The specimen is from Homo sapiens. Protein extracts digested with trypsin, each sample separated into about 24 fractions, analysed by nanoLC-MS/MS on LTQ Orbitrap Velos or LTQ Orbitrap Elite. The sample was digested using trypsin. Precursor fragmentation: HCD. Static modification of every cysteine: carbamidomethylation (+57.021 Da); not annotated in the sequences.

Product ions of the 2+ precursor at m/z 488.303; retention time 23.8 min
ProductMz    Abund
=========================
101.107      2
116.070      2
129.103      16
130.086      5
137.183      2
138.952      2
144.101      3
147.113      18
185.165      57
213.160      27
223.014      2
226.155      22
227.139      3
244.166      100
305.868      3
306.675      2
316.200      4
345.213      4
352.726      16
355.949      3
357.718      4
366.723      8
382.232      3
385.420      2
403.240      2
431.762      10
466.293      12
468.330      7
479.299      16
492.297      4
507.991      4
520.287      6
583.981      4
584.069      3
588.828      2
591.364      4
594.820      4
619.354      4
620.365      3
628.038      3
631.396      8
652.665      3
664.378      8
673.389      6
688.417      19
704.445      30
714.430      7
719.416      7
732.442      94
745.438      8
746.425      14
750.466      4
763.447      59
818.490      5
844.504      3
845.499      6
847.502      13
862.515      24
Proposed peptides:
* LVVRYTPK - very high, 99%
Modified residues: none | Formula: C46H78N12O11 | Calculated monoisotopic mass: 974.5913 Da | Matched intensity: 79% | Neutral mass: 974.591 Da | Residues the ladder does not order: none
Peak identities: {"K immonium": 101.107, "y_1-H2O": 129.103, "y_1-NH3": 130.086, "y_1": 147.113, "a_2": 185.165, "b_2": 213.160, "b_4-NH3 2+": 226.155, "y_2-NH3": 227.139, "y_2": 244.166, "b_5 2+": 316.200, "y_3": 345.213, "b_6-H2O 2+": 357.718, "b_6 2+": 366.723, "y_7 2+": 431.762, "b_4": 468.330, "p-H2O 2+": 479.299, "internal VRYT": 520.287, "b_5": 631.396, "y_5": 664.378, "a_6": 704.445, "b_6-H2O": 714.430, "b_6": 732.442, "y_6-H2O": 745.438, "y_6-NH3": 746.425, "y_6": 763.447, "y_7-H2O": 844.504, "y_7": 862.515}